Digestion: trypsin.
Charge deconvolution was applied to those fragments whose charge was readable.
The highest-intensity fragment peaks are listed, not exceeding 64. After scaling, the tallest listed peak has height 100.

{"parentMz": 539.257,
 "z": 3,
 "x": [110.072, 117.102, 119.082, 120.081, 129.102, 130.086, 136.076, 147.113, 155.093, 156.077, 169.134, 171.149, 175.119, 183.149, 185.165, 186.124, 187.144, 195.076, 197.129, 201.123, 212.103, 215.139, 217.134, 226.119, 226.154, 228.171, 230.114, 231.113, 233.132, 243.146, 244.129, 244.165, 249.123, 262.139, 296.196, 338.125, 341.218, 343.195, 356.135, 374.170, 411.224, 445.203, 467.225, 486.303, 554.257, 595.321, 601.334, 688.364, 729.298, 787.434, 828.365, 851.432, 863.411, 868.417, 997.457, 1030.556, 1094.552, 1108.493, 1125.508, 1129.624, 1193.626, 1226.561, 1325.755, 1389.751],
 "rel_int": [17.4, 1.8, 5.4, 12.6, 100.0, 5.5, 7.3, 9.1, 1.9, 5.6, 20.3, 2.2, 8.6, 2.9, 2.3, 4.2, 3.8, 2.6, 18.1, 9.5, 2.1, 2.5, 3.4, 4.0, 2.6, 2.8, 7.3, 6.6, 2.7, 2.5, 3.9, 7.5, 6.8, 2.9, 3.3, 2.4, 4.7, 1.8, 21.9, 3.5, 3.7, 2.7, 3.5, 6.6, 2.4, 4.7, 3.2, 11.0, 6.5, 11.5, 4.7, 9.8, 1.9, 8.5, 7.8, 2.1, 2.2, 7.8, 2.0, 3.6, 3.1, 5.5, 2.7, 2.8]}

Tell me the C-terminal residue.
R = arginine.

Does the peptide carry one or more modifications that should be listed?
None.

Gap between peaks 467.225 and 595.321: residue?
The distance between the peaks is 128.096, which fits the residue mass of lysine (K), 128.095.

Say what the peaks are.
120.08 is F immonium, 136.08 is Y immonium, 175.12 is y1, 249.12 is a2, 467.23 is y3, 554.26 is y9-H2O++, 595.32 is y4, 868.42 is y7, 997.46 is y8, 1108.49 is y9-NH3, 1125.51 is y9, 1226.56 is y10

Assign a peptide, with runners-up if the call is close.
1) EFITQEGTDKYER | 99%

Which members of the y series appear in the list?
y1, y3, y4, y7, y8, y9 and y10.

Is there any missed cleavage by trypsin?
1 in total, after K10.

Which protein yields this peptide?
Muscle-specific protein 300 kDa isoform X1 (LOC118265080, A0A9R0F4L3, Spodoptera frugiperda), residues 13543 to 13555 (other genes whose proteins hold it: 1).

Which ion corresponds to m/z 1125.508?
The peak at m/z 1125.508 comes from y9, that is, the last 9 residues (QEGTDKYER), charge 1+.